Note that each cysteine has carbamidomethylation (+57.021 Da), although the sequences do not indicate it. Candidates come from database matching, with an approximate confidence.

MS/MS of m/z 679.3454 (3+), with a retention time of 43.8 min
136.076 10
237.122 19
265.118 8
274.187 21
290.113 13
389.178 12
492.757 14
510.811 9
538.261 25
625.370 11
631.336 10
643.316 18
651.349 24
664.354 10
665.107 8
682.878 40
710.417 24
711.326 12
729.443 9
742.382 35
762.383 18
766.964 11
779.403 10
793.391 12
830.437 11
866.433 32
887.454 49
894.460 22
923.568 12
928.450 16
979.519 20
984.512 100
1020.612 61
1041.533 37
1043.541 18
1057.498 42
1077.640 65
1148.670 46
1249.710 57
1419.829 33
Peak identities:
538.26  y4
651.35  y5
779.40  y6
866.43  y7
979.52  y8
265.12  b2
643.32  b5
742.38  b6
928.45  b7
1057.50  b8
762.38  y6-NH3
237.12  a2
136.08  imm. Y
Proposed sequence: TYLQHVWELSQLYNNK, 0.99
Monoisotopic mass: 2035.0163 Da | Share of listed intensity explained: 28% | Bond coverage: 9 of 15 | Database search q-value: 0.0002 | Order not shown by the fragments: T1-Y2, L3-H5, Y13-K16

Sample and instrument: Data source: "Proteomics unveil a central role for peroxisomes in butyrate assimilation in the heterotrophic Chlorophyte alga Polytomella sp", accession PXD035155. The sample was sourced from Polytomella sp. SAG 198.80. Proteins were proteolysed with trypsin. The instrument used was Q Exactive HF.